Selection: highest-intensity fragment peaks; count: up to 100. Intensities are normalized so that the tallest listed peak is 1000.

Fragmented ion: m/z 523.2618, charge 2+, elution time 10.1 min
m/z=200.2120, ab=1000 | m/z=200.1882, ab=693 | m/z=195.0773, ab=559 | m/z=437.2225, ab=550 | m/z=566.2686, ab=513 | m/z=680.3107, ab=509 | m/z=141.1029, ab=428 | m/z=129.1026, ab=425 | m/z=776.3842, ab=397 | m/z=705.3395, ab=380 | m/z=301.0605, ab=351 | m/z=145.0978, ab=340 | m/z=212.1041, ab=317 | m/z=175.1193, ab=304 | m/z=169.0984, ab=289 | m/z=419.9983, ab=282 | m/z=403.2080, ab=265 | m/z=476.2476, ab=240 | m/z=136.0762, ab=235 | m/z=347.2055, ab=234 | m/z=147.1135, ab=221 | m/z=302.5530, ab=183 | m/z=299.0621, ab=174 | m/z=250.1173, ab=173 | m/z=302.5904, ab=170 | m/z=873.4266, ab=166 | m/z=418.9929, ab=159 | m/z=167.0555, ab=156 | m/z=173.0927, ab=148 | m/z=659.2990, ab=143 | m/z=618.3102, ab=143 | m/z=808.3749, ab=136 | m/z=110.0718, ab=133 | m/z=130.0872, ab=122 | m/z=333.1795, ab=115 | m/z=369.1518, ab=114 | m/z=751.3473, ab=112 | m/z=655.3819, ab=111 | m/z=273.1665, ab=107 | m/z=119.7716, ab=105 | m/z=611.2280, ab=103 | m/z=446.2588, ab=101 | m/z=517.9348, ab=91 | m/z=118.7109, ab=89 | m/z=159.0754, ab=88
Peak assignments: 129.1026 -> y_1-H2O, 130.0872 -> y_1-NH3, 145.0978 -> a_2, 147.1135 -> y_1, 173.0927 -> b_2, 333.1795 -> y_2, 437.2225 -> y_8²⁺, 446.2588 -> y_3, 618.3102 -> y_5, 705.3395 -> y_6, 776.3842 -> y_7, 873.4266 -> y_8
Peptide: TAPASGDIE[+57.0215]K
Certainty: 90%
Mods: carbamidomethylation on E9
Formula: C43H72N12O18
Explained intensity: 27%
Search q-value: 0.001
Protein match: Large ribosomal subunit protein P2 (GEV33_005173, A0A8J6HN18)
Protein positions: 16-25
Protein's organism: Tenebrio molitor
Precursor neutral mass: 1044.509 Da
Order not shown by the fragments: T1-A2, G6-D7

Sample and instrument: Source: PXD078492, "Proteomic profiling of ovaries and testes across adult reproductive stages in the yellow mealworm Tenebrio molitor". Biological source: Tenebrio molitor. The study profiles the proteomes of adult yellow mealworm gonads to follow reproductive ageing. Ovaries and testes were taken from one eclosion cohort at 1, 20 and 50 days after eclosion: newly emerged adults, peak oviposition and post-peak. Recorded for this sample: material: ovary; time: 1 days post-eclosion. The proteins had been digested by trypsin. The instrument was Q Exactive HF, and the fragmentation method was HCD.